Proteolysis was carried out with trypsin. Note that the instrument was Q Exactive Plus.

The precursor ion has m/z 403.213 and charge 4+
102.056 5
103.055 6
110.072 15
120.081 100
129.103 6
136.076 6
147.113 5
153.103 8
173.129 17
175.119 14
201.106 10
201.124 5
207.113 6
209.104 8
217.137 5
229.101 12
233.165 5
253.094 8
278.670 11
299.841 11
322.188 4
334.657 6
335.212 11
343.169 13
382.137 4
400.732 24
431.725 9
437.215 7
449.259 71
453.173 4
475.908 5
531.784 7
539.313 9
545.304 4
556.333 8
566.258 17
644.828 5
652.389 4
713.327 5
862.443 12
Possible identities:
1. LAHDEFPMLPQRR, probability 99%
Mods: none
Formula: C71H112N22O19S
Calculated monoisotopic mass: 1608.8195 Da
Intensity explained: 74%
Bond coverage: 9 of 12
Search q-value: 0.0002
Ions assigned:
175.119 y1
556.333 y4
278.670 y4²⁺
335.212 y5²⁺
400.732 y6²⁺
449.259 y7²⁺
299.841 y7³⁺
644.828 y10²⁺
475.908 y11³⁺
322.188 b3
437.215 b4
566.258 b5
713.327 b6
652.389 y5-NH3
201.106 internal-PM-CO
209.104 internal-AH
229.101 internal-PM
253.094 internal-HD
382.137 internal-HDE
453.173 internal-AHDE
102.056 Imm-E
110.072 Imm-H
120.081 Imm-F